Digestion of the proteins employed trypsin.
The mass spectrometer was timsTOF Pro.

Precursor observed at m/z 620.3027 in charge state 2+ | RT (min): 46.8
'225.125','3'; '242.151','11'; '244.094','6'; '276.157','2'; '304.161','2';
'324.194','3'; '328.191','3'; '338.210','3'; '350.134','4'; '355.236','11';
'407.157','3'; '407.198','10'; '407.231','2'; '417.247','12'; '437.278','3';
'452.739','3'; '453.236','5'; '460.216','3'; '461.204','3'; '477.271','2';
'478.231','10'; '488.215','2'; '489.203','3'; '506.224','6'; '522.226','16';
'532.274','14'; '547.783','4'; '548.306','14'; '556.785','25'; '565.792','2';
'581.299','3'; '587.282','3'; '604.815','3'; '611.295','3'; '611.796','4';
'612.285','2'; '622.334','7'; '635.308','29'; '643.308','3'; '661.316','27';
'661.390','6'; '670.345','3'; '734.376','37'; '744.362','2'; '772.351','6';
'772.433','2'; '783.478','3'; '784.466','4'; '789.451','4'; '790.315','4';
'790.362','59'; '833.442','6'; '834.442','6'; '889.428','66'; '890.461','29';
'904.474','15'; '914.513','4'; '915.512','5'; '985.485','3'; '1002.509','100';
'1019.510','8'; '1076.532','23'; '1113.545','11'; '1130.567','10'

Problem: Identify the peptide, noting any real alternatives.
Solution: YGEGVVLDMEK
Match confidence: 0.99
Other candidates: -

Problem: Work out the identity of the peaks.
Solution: y2 at 276.16, y3 at 407.20, y4 at 522.23, y5 at 635.31, y6 at 734.38, y7 at 833.44, y8 at 890.46, y9 at 1019.51, y10 at 1076.53, b3 at 350.13, b4 at 407.16, b5 at 506.22, b5-H2O at 488.22, b6-H2O at 587.28, a5 at 478.23, parent-H2O 2+ at 611.30, parent-NH3 2+ at 611.80, GEG internal at 244.09, LDME internal at 489.20, y7 isotope at 834.44

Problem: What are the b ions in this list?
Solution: b3, b4 and b5.

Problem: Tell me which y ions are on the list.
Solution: y2, y3, y4, y5, y6, y7, y8, y9 and y10.

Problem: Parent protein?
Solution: AAA+ ATPase domain-containing protein (EDS130_LOCUS21941, A0A814RSU4, Adineta ricciae), residues 4153 to 4163; number of other genes with the same peptide: 11.